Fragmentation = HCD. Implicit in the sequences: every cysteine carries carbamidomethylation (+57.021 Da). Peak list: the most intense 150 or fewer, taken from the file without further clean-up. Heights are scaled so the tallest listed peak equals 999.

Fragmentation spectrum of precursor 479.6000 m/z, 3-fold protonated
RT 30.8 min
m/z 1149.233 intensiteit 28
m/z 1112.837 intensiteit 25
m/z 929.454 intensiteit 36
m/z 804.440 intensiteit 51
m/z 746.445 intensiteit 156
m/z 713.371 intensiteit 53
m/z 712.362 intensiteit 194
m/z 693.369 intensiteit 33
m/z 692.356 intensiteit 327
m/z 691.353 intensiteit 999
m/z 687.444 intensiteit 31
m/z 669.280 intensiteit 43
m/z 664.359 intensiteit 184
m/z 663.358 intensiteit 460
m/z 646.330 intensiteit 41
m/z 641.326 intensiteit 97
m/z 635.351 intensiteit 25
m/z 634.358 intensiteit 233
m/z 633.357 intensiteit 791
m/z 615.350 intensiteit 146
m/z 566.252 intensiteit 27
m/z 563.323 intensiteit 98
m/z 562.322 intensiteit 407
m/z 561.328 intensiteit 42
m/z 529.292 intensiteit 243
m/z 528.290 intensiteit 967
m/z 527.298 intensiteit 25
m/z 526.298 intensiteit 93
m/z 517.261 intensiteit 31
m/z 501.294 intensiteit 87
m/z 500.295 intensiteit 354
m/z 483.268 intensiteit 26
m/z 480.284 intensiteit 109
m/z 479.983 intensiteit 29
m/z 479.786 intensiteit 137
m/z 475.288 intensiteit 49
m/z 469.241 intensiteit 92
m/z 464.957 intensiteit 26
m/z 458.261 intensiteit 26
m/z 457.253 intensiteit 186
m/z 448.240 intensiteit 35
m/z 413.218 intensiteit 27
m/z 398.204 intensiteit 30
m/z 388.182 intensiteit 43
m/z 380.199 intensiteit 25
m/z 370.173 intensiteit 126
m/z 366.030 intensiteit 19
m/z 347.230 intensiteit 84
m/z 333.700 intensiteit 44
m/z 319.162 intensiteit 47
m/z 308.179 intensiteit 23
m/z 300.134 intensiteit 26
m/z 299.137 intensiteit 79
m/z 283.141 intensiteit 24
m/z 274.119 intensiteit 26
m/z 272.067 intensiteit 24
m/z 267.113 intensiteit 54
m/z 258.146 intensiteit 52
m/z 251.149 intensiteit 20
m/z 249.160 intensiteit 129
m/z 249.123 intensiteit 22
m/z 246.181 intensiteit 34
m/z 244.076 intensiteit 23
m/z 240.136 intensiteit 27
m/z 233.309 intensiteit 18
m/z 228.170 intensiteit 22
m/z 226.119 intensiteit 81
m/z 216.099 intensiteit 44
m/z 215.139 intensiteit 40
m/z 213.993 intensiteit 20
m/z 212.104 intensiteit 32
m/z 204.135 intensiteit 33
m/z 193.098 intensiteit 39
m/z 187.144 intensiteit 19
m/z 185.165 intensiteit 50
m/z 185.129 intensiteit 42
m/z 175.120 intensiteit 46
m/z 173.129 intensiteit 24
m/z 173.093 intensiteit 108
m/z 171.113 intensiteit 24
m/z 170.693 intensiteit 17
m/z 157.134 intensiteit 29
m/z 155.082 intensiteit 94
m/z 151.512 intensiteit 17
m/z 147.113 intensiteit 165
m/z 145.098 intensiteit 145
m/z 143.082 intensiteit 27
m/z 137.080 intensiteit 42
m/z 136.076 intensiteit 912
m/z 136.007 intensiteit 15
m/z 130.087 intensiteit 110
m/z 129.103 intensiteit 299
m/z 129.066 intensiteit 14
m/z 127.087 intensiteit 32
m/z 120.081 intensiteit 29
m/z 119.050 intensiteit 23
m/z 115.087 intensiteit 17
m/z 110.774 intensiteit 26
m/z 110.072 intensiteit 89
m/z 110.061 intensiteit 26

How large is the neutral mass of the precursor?
1435.778 Da, calculated as (m/z − 1.00728) × 3.

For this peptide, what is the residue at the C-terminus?
Lysine (K)

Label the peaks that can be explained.
129.066 int. AG, 129.103 y1-H2O, 130.087 y1-NH3, 136.076 imm(Y), 137.080 imm(Y) M+1, 145.098 int. AT-CO, 147.113 y1, 155.082 int. AT-H2O, 157.134 int. IA-CO, 173.093 int. AT, 185.129 int. IA, 216.099 int. SQ, 228.170 y2-H2O, 246.181 y2, 308.179 y6-H2O++, 347.230 y3, 388.182 int. ASQT, 457.253 b5, 475.288 y4, 500.295 a6, 501.294 a6 M+1, 528.290 b6, 529.292 b6 M+1, 562.322 y5, 563.323 y5 M+1, 615.350 y6-H2O, 633.357 y6, 634.358 y6 M+1, 663.358 a7, 664.359 a7 M+1, 691.353 b7, 692.356 b7 M+1, 746.445 y7, 804.440 b8

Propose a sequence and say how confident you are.
RATAGAYIASQTVK [0.99]